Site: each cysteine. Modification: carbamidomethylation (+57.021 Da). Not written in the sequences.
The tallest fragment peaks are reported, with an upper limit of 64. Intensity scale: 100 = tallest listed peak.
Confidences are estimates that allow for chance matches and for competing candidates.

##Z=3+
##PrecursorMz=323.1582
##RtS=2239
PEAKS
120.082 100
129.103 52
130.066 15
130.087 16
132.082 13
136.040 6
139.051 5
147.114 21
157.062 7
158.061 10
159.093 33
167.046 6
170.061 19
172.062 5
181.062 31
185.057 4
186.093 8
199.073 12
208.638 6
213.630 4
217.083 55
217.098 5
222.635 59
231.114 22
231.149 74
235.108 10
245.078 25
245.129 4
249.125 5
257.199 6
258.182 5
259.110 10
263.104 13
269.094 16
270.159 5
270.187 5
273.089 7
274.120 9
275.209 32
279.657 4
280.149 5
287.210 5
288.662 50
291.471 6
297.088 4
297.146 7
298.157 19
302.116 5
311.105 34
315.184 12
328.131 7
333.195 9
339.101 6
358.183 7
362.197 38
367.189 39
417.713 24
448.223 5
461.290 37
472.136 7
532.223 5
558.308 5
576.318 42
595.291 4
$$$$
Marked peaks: 147.114 [y1 +K], 275.209 [y2 +K], 461.290 [y3 +W], 231.149 [y3^2], 576.318 [y4 +D], 288.662 [y4^2], 362.197 [y5^2 +F], 245.078 [b2 +N[Deamidated]E], 129.103 [y1-18], 130.087 [y1-17], 257.199 [y2-18], 258.182 [y2-17], 222.635 [y3-17^2], 558.308 [y4-18], 279.657 [y4-18^2], 280.149 [y4-17^2], 417.713 [y6-18^2], 217.083 [a2], 235.108 [int FD-28], 263.104 [int FD], 274.120 [int DW-28], 302.116 [int DW], 315.184 [int WK], 120.082 [imm F], 159.093 [imm W]
Match: N[Deamidated]EFDWKK
Est. probability: 99%
Modified residues: deamidation on N1; Backbone bonds with an ion: 5 of 6; Species: Homo sapiens; Neutral mass: 966.453 Da; Residues whose order the peaks leave open: N1-E2

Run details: Sample source (organism): Homo sapiens. Enzymatic digestion was performed using trypsin. These are HCD spectra.